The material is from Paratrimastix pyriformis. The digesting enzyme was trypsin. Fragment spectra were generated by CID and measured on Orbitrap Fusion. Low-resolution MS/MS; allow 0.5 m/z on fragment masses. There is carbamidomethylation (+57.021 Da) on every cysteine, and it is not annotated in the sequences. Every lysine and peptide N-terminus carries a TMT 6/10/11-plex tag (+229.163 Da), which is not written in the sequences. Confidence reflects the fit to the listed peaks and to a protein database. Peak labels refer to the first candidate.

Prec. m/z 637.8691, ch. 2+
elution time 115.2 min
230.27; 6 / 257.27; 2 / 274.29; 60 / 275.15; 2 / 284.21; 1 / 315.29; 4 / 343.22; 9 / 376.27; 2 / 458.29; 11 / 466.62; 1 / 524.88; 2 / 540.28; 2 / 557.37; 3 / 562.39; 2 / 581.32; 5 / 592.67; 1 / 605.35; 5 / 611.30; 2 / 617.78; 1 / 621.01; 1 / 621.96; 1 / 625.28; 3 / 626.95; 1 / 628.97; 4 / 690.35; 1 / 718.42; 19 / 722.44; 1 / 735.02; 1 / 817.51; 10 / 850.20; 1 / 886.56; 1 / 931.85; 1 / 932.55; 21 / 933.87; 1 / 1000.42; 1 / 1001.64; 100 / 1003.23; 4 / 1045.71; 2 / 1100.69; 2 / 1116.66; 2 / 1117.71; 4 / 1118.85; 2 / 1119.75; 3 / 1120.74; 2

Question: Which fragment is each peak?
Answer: [(274.29, "y2+ +VR"), (557.37, "y5+ +PAD"), (817.51, "y7+ +FI"), (932.55, "y8+ +D"), (343.22, "b1+ +I"), (458.29, "b2+ +D"), (605.35, "b3+ +F"), (718.42, "b4+ +I"), (886.56, "b6+ +PA"), (1001.64, "b7+ +D"), (1100.69, "b8+ +V"), (257.27, "y2-NH3+"), (315.29, "a1+"), (628.97, "prec-H2O++")]

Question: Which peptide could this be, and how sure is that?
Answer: {"IDFIPADVR": 0.99}